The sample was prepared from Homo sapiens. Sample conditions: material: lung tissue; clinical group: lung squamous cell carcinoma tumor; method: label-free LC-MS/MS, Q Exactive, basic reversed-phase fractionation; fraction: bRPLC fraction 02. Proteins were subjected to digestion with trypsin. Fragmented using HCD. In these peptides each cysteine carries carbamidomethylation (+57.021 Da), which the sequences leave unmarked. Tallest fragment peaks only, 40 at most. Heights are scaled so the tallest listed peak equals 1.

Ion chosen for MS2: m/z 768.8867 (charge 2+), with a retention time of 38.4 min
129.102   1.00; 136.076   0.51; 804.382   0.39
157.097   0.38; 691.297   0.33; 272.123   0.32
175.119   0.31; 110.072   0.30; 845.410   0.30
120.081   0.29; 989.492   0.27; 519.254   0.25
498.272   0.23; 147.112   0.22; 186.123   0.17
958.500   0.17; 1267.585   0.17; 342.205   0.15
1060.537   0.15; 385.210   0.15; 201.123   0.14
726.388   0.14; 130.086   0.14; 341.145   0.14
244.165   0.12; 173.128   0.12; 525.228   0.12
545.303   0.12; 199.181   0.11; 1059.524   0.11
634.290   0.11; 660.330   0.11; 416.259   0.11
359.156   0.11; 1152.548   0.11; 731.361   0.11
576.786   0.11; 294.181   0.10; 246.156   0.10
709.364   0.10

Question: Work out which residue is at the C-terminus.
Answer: Arginine, i.e. R.

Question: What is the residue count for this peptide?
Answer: The peptide has 13 residues.

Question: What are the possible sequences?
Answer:
#1 (+43.01)-LIDYGKLGDTNER (99%)

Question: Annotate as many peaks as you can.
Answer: 129.102 a1, 136.076 immonium Y, 157.097 b1, 175.119 y1, 186.123 GK internal, 385.210 b3, 519.254 y4, 576.786 y10^2, 634.290 y5, 691.297 y6, 804.382 y7, 989.492 y9, 1152.548 y10, 1267.585 y11

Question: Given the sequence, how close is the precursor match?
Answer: Referenced to the computed m/z of 768.8863, the error is +0.6 ppm.

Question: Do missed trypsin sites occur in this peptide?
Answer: 1 missed: after K6.